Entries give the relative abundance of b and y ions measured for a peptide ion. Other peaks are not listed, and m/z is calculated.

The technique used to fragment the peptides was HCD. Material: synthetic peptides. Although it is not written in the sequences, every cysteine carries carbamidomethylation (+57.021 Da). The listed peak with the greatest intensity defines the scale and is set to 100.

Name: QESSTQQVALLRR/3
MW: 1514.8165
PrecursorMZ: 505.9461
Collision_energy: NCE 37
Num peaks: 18
175.119 51 y1
258.108 7 b2
314.716 10 y5++
331.220 2 y2
364.250 12 y6++
428.280 23 y7++
444.304 5 y3
492.309 30 y8++
542.833 49 y9++
557.388 5 y4
586.349 38 y10++
628.425 10 y5
629.865 100 y11++
661.279 2 b6
671.360 3 b12++
694.386 18 y12++
727.494 6 y6
855.552 4 y7

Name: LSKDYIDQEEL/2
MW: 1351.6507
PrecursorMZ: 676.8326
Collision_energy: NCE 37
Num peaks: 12
132.102 100 y1
201.123 21 b2
261.145 10 y2
329.218 10 b3
418.213 16 b7++
444.245 65 b4
607.309 82 b5
720.393 48 b6
835.420 34 b7
963.478 16 b8
1092.521 13 b9
1221.563 5 b10

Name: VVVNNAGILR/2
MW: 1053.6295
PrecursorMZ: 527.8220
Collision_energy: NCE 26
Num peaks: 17
175.119 6 y1
199.144 100 b2
288.203 8 y2
298.213 13 b3
379.219 3 y7++
401.287 3 y3
412.255 3 b4
428.754 41 y8++
458.309 24 y4
478.288 10 y9++
526.298 3 b5
529.346 16 y5
597.336 2 b6
643.389 19 y6
757.432 48 y7
856.500 91 y8
955.568 5 y9

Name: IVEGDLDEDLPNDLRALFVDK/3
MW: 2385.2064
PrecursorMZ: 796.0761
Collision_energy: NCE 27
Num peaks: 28
147.113 5 y1
213.160 52 b2
262.140 8 y2
342.202 9 b3
361.208 4 y3
399.224 3 b4
481.295 5 y8++
508.277 5 y4
514.251 7 b5
621.361 1 y5
627.335 3 b6
644.356 21 y11++
692.398 1 y6
700.898 21 y12++
742.362 1 b7
758.412 13 y13++
822.933 23 y14++
880.447 35 y15++
936.989 21 y16++
961.583 8 y8
986.431 3 b9
994.502 11 y17++
1023.013 57 y18++
1087.534 100 y19++
1137.068 16 y20++
1287.706 16 y11
1400.790 4 y12
1515.817 1 y13

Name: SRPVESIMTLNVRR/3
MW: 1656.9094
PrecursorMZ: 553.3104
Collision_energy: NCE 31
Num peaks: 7
175.119 25 y1
244.140 25 b2
545.313 25 y9++
656.336 12 b6
707.895 100 y12++
742.406 25 b13++
769.420 12 b7

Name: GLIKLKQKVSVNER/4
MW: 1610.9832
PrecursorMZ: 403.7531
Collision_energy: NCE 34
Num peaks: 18
171.113 16 b2
175.119 97 y1
304.162 14 y2
363.212 2 y9+++
412.292 15 b4
418.204 43 y3
443.605 11 y11+++
480.267 6 y8++
481.300 6 y12+++
517.273 20 y4
544.315 20 y9++
600.857 28 y10++
604.305 100 y5
664.904 26 y11++
703.373 36 y6
831.468 16 y7
959.527 10 y8
1087.622 2 y9

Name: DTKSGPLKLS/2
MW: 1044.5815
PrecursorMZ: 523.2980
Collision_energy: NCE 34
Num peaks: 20
106.050 10 y1
217.082 29 b2
219.134 99 y2
293.645 6 b6++
345.177 16 b3
347.229 60 y3
350.187 2 b7++
415.261 55 y8++
432.209 32 b4
460.313 3 y4
465.785 67 y9++
470.777 91 b9++
489.230 24 b5
557.366 24 y5
586.283 6 b6
614.387 34 y6
699.367 92 b7
701.419 100 y7
827.462 88 b8
829.514 25 y8

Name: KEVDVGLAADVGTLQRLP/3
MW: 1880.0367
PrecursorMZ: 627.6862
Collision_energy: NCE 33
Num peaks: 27
116.071 43 y1
229.155 5 y2
258.145 6 b2
313.703 4 y5++
357.213 10 b3
371.211 8 b7++
385.256 18 y3
406.729 18 b8++
442.248 4 b9++
472.240 13 b4
499.761 5 b10++
513.314 47 y4
535.304 2 y10++
571.309 20 b5
626.398 28 y5
628.330 41 b6
727.446 26 y6
741.414 55 b7
784.468 100 y7
812.451 37 b8
826.952 14 b16++
883.494 26 b17++
998.515 66 b10
1069.600 5 y10
1097.584 3 b11
1154.605 2 b12
1255.653 2 b13

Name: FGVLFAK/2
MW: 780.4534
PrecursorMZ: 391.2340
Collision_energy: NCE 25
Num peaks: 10
147.113 7 y1
205.097 24 b2
218.150 13 y2
289.189 2 y5++
304.166 8 b3
365.218 20 y3
417.250 4 b4
478.302 34 y4
577.371 32 y5
634.392 100 y6

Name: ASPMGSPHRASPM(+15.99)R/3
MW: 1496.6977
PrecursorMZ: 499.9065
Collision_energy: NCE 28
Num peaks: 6
159.076 16 b2
484.248 12 y8++
527.764 8 y9++
556.275 100 y10++
621.795 68 y11++
670.322 100 y12++